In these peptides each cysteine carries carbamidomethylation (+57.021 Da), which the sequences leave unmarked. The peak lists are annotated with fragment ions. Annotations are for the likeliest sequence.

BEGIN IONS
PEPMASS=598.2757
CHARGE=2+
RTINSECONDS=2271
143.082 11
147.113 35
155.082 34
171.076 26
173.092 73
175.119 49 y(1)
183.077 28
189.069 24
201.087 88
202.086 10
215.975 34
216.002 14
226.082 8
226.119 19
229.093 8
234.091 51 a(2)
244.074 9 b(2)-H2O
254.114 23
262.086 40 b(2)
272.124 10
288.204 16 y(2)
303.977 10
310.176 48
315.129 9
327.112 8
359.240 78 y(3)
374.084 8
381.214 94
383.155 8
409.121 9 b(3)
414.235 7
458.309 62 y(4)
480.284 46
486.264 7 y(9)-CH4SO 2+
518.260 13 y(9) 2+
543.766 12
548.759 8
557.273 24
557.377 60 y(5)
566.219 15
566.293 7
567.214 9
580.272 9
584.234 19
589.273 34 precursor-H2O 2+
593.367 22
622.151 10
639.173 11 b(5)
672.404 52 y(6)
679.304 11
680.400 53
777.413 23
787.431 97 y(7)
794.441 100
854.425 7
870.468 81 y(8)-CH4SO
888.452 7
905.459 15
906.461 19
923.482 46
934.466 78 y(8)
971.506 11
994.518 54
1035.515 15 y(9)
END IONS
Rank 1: CTM[+15.9949]DDVVAIR 0.99
Mods: oxidation on M3
Explained intensity: 40%
Backbone bonds with an ion: 9 of 9
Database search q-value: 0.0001
Source protein: Adipocyte fatty acid-binding protein (fabp4b, Q503X5)
Measured neutral mass: 1194.537 Da
Residues the ladder does not order: none
Probably mixed in: EAAENSLVAYK, charge 2, m/z 597.80; its peaks: y(1) 147.113, b(2) 201.087, b(3) 272.124, y(2) 310.176, y(3) 381.214, y(4) 480.284, y(5) 593.367, y(6) 680.400, y(7) 794.441, y(8) 923.482, y(9) 994.518

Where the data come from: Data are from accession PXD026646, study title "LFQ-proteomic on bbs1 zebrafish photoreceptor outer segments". The sample was obtained from Danio rerio. The sample: material: photoreceptor outer segments (retina); genotype: bbs1 knockout; time: adult, 5 months; extract: sucrose gradient enriched outer segments. The protein sample was treated with trypsin for digestion. Tandem mass spectra were obtained on Q Exactive HF by means of HCD fragmentation.